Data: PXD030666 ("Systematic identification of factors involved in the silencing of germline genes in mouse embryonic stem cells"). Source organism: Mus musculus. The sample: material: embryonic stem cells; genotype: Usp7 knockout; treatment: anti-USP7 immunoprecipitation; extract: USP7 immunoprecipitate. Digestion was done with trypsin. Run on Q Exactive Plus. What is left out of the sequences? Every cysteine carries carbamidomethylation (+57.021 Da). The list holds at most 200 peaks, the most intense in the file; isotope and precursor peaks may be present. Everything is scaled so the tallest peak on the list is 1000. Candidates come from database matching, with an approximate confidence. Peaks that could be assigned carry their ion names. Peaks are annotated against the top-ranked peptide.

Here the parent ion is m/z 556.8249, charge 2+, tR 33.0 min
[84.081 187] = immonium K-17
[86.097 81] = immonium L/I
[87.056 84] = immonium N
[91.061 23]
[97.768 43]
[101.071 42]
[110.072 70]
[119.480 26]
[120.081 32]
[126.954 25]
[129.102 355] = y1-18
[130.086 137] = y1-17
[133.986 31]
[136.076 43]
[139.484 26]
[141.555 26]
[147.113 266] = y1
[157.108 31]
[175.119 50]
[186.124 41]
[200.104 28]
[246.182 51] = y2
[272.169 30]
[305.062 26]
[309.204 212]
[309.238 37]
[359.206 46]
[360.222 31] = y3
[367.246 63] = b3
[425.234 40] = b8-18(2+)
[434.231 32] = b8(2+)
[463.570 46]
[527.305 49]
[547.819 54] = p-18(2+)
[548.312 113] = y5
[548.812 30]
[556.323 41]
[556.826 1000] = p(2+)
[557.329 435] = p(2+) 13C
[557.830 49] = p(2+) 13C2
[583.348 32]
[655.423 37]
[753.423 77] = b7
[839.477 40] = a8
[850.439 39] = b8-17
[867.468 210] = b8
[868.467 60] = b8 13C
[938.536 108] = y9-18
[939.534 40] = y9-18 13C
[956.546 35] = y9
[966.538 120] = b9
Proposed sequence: RPLPTSTNVK [99%]
Chemical formula: C48H85N15O15
Error: +0.3 ppm
Share of listed intensity explained: 77%
Bond coverage: 6 of 9
Source protein: Mediator of RNA polymerase II transcription subunit 13 (Med13, Q5SWW4)
Position in protein: 1721-1730
Taxon: Mus musculus